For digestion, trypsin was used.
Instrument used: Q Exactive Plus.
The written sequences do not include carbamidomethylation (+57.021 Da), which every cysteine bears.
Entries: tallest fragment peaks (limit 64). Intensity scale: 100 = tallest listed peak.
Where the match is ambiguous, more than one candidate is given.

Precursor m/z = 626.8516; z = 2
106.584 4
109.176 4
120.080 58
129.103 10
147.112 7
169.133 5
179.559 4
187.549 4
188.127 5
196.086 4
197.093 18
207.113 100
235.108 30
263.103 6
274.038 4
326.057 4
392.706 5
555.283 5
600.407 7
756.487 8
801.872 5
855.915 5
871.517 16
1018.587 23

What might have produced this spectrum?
{"SFFDGVLNLLK": "confident, 99%"}

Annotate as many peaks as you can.
147.11  y1+
600.41  y5+
756.49  y7+
871.52  y8+
1018.59  y9+
235.11  b2+
129.10  y1-H2O+
207.11  a2+
263.10  int. FD
120.08  imm. F

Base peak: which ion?
m/z 207.113 is identified as a2+, representing the first 2 residues (SF), charge 1+, minus CO.

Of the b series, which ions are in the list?
b2.

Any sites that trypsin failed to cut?
There are none.

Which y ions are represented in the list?
y1, y5, y7, y8 and y9.